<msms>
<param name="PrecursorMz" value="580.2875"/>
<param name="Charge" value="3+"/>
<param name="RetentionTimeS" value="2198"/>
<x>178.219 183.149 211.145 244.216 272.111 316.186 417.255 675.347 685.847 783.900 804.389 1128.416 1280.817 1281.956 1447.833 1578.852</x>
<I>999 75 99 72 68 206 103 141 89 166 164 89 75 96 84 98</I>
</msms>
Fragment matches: 417.255 -> y2 +K[GG]R, 675.347 -> y4 +EE, 804.389 -> y5 +E, 685.847 -> y10^2+, 783.900 -> y12^2+ +PV
Call: DGPVRPQNAEEEK[GG]R
Match confidence: 0.90
Could also be: n/a
Mods: a diglycine remnant of ubiquitin on K13; Calculated monoisotopic mass: 1737.8394 Da; Error: +0.7 ppm; Share of listed intensity explained: 25%; From protein: Zinc transporter SLC39A7 (SLC39A7, Q92504); Taxon: Homo sapiens; Order not fixed by the main ion series: D1-G2, P3-V4, R5-A9, K13-R14

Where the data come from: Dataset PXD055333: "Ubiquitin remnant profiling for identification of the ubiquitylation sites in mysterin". Sampled organism(s): Homo sapiens. Proteolysis was carried out with trypsin. The fragmentation method was HCD, and the measurements were made on Orbitrap Fusion Lumos.